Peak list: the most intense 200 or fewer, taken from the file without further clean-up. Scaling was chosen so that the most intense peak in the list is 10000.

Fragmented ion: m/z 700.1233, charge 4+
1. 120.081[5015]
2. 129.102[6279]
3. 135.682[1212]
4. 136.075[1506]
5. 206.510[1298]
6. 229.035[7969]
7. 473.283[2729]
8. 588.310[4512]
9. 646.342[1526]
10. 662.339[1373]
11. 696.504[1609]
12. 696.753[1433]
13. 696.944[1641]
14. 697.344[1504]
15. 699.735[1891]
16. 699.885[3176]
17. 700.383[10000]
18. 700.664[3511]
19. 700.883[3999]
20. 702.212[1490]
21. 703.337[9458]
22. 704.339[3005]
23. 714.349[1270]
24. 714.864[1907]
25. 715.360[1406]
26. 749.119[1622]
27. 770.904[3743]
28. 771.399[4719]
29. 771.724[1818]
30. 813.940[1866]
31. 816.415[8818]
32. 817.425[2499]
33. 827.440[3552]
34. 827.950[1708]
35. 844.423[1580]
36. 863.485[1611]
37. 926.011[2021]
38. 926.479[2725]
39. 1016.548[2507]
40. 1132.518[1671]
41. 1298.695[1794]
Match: KLNQEGSDNEKIALLQSLLDDANLR
Reliability: highly likely, 90%
Mods: none
Elemental formula: C118H201N35O43
Theoretical neutral mass: 2796.4618 Da
Mass error: +0.8 ppm
Bond coverage: 8 of 24
From protein: Protein Hook homolog 3 (HOOK3, Q86VS8)
Residues: 478-502
Measured neutral mass: 2796.464 Da
Explained peaks: 473.283: y4; 588.310: y5; 703.337: y6; 704.339: y6 13C; 714.349: b13^2; 770.904: b14^2; 771.399: b14^2 13C; 816.415: y7; 817.425: y7 13C; 827.440: b15^2; 926.479: b17-NH3^2; 1016.548: y9

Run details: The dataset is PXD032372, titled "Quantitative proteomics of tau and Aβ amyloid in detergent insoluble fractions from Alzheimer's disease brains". Species sampled: Homo sapiens. Sample conditions: material: frontal cortex; clinical group: Alzheimer's disease. Protease used: Lys-N. Instrument: Orbitrap Eclipse, HCD.